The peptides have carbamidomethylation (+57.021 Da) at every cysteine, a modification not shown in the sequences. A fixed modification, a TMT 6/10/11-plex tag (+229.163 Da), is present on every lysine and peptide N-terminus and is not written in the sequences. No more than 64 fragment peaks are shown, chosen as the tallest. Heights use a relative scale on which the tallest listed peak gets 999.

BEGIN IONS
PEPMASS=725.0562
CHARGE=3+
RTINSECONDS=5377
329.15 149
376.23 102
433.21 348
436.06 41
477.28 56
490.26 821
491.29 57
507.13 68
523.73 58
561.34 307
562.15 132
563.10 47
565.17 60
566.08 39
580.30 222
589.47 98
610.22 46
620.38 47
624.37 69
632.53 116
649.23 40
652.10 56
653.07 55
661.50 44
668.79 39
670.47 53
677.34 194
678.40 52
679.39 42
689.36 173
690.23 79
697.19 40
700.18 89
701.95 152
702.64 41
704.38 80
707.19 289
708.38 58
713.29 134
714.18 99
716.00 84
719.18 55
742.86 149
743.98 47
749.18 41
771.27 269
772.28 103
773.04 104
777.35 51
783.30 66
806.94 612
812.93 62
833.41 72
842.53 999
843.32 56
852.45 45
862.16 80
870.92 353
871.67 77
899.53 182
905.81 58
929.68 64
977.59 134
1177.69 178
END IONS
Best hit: VPATDTYSISGYGAAGGK [firm]
Modified residues: only the fixed ones | Elemental formula: C91[13C]8H155N21[15N]2O31 | Calculated monoisotopic mass: 2172.1468 Da | Share of listed intensity explained: 67% | Backbone bonds with an ion: 11 of 17 | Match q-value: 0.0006 | Species: Homo sapiens | Order taken from the database: P2-D5, T6-Y7, S8-I9, S10-G11
Identified fragments:
b15^2+: 842.53
y3: 490.26
b14^2+: 806.94
b16^2+: 870.92
y2: 433.21
y4: 561.34
b13^2+: 771.27
b4-H2O or b9-H2O^2+: 580.30
b17^2+: 899.53
b9: 1177.69
y6: 689.36
b12^2+: 742.86
b1: 329.15
b7: 977.59
b5: 713.29
y4 isotope: 562.15
y5 or b10^2+: 632.53
y1: 376.23
b9^2+: 589.47
b16-H2O^2+: 862.16
y6 isotope: 690.23
b15-H2O^2+: 833.41
y3 isotope: 491.29
y7: 852.45

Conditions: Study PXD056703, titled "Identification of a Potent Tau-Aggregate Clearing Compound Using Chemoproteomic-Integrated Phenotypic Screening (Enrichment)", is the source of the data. Sample from Homo sapiens. Live SH-SY5Y cells treated with probe (5 µM) ± competitor (25 µM) 30 min; lysis, CuAAC click to biotin-azide, MeOH/CHCl3 precipitation, reduction/alkylation, streptavidin enrichment, on-bead trypsin digestion, TMT labelling, fractionation; Orbitrap Fusion Lumos. Recorded for this sample: strain: SH-SY5Y; material: cell lysate; extract: streptavidin enrichment of probe-labelled proteins. The protease here was trypsin. Acquisition: CID on Orbitrap Fusion Lumos. Fragment m/z values are accurate only to about 0.5.